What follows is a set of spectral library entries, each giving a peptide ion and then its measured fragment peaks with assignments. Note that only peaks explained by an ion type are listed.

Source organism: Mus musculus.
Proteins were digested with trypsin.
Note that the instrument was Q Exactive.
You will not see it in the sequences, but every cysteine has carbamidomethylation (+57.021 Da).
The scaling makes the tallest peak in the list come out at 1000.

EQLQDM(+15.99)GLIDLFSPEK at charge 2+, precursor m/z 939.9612
101.071 | 130 "imm Q";
102.055 | 202 "a1";
120.081 | 75 "imm F";
129.102 | 145 "y1-H2O";
130.086 | 85 "y1-NH3";
147.113 | 218 "y1";
157.097 | 48 "int SP-CO";
185.092 | 73 "int SP";
199.108 | 103 "int PE-CO";
227.102 | 225 "int PE";
240.097 | 716 "b2-H2O";
241.082 | 146 "b2-NH3";
242.149 | 226 "int QL";
244.092 | 121 "int QD";
258.108 | 639 "b2";
258.144 | 120 "y2-H2O";
263.069 | 63 "int DM(+15.99)";
276.155 | 116 "y2";
296.124 | 52 "int SPE-H2O";
314.134 | 67 "int SPE";
318.147 | 48 "int M(+15.99)GL";
320.091 | 90 "int DM(+15.99)G";
353.181 | 321 "b3-H2O";
355.197 | 67 "y3-H2O";
357.176 | 124 "int LQD";
370.209 | 86 "int QLQ";
371.192 | 76 "b3";
373.208 | 1000 "y3";
433.175 | 60 "int DM(+15.99)GL";
442.229 | 102 "y4-H2O";
460.240 | 655 "y4";
481.240 | 45 "b4-H2O";
596.266 | 100 "b5-H2O";
607.308 | 231 "y5";
720.391 | 219 "y6";
746.360 | 45 "y13-NH3++";
800.323 | 51 "b7-H2O";
835.419 | 250 "y7";
948.501 | 217 "y8";
1061.585 | 43 "y9";
1118.610 | 169 "y10";
1201.646 | 68 "y11-CH4SO";
1265.646 | 44 "y11";
1316.673 | 175 "y12-CH4SO";
1380.669 | 86 "y12"
Posterior probability: 0.99

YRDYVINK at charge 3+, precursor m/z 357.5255
112.087 | 23 "imm R-NH3";
129.102 | 618 "y1-H2O";
130.086 | 240 "y1-NH3";
136.076 | 1000 "imm Y";
147.113 | 338 "y1";
185.165 | 50 "int VI-CO";
200.139 | 23 "int IN-CO";
213.159 | 27 "int VI";
218.102 | 49 "b3++";
228.134 | 120 "int IN";
243.145 | 56 "y2-H2O";
244.129 | 223 "y2-NH3";
261.155 | 573 "y2";
272.136 | 47 "int RD";
303.145 | 237 "b2-NH3";
320.171 | 105 "b2";
374.239 | 311 "y3";
407.203 | 132 "a3";
417.187 | 38 "b3-H2O";
418.171 | 69 "b3-NH3";
435.198 | 879 "b3";
473.308 | 39 "y4";
534.266 | 18 "int RDYV";
570.266 | 333 "a4";
581.232 | 22 "b4-NH3";
598.261 | 344 "b4";
669.334 | 85 "a5";
697.328 | 60 "b5"
Posterior probability: 0.99

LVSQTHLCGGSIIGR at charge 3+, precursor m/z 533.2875
101.071 | 41 "imm Q";
110.072 | 563 "imm H";
158.092 | 60 "y1-NH3";
175.119 | 130 "y1";
185.165 | 1000 "a2";
211.119 | 78 "int TH-CO";
213.160 | 150 "b2";
215.114 | 56 "y2-NH3";
216.098 | 182 "int SQ";
221.103 | 42 "int TH-H2O";
223.155 | 95 "int HL-CO";
232.140 | 149 "y2";
239.113 | 187 "int TH";
251.150 | 109 "int HL";
275.080 | 29 "int CGG";
299.135 | 34 "int SQT-H2O";
317.146 | 62 "int SQT";
328.197 | 28 "y3-NH3";
345.224 | 96 "y3";
352.197 | 80 "int THL";
454.203 | 141 "int SQTH";
458.308 | 29 "y4";
535.283 | 200 "y10++";
545.338 | 25 "y5";
576.798 | 33 "y11-H2O++";
585.805 | 84 "y11++";
602.361 | 56 "y6";
659.382 | 250 "y7";
684.343 | 28 "y13-H2O++";
684.845 | 42 "y13-H2O++ isotope";
693.350 | 182 "y13++";
733.878 | 21 "y14-H2O++";
742.882 | 33 "y14++";
743.387 | 45 "y14++ isotope";
819.413 | 681 "y8";
932.496 | 467 "y9";
1069.556 | 139 "y10";
1170.602 | 91 "y11"
Posterior probability: 0.99

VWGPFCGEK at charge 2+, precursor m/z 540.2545
102.055 | 164 "imm E";
120.081 | 303 "imm F";
129.102 | 213 "y1-H2O";
130.086 | 125 "y1-NH3";
133.043 | 194 "imm C(cam)";
147.113 | 158 "y1";
159.092 | 965 "imm W";
258.146 | 53 "y2-H2O";
258.160 | 575 "a2";
286.154 | 194 "b2";
302.150 | 130 "int GPF";
333.176 | 202 "y3";
347.101 | 163 "int CGE";
369.166 | 53 "y6++";
462.179 | 106 "int GPFC";
493.207 | 514 "y4";
640.276 | 101 "y5";
737.327 | 287 "y6";
794.349 | 1000 "y7";
980.417 | 97 "y8"
Posterior probability: 0.99

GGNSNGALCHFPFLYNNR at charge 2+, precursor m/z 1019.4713
110.072 | 209 "imm H";
175.119 | 153 "y1";
245.128 | 91 "int FP";
257.139 | 66 "int HF-CO";
285.134 | 40 "int HF";
289.161 | 80 "y2";
298.097 | 92 "int CH";
358.212 | 42 "int PFL";
386.177 | 69 "y3-NH3";
403.205 | 113 "y3";
541.200 | 70 "b7-NH3";
566.267 | 179 "y4";
679.349 | 62 "y5";
906.446 | 66 "y7-NH3";
923.471 | 1000 "y7";
940.403 | 78 "a10";
968.396 | 75 "b10";
1070.542 | 290 "y8";
1115.464 | 113 "b11";
1207.599 | 144 "y9";
1208.605 | 150 "y9 isotope";
1367.630 | 195 "y10";
1480.711 | 89 "y11"
Posterior probability: 0.99

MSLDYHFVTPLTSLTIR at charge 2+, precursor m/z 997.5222
104.053 | 90 "imm M";
110.071 | 1000 "imm H";
136.076 | 101 "imm Y";
175.119 | 285 "y1";
191.085 | 109 "a2";
201.069 | 45 "b2-H2O";
201.123 | 63 "int SL";
211.144 | 57 "int PL";
219.079 | 189 "b2";
257.139 | 198 "int HF-CO";
273.133 | 97 "int YH-CO";
285.134 | 299 "int HF";
288.203 | 48 "y2";
294.180 | 51 "int TPL-H2O";
301.129 | 326 "int YH";
312.191 | 66 "int TPL";
314.152 | 151 "b3-H2O";
316.150 | 208 "int SLD";
332.163 | 28 "b3";
384.202 | 69 "int HFV";
389.250 | 64 "y3";
416.156 | 89 "int DYH";
447.190 | 231 "b4";
582.256 | 57 "a5";
589.365 | 64 "y5";
610.252 | 55 "b5";
690.412 | 76 "y6";
692.899 | 69 "y12++";
719.316 | 293 "a6";
729.301 | 82 "b6-H2O";
747.312 | 334 "b6";
866.385 | 79 "a7";
876.369 | 46 "b7-H2O";
894.379 | 170 "b7";
900.549 | 784 "y8";
993.446 | 81 "b8";
1001.597 | 486 "y9";
1076.483 | 49 "b9-H2O";
1082.662 | 35 "y10-H2O";
1100.666 | 837 "y10";
1247.734 | 740 "y11";
1384.791 | 231 "y12";
1547.846 | 62 "y13"
Posterior probability: 0.99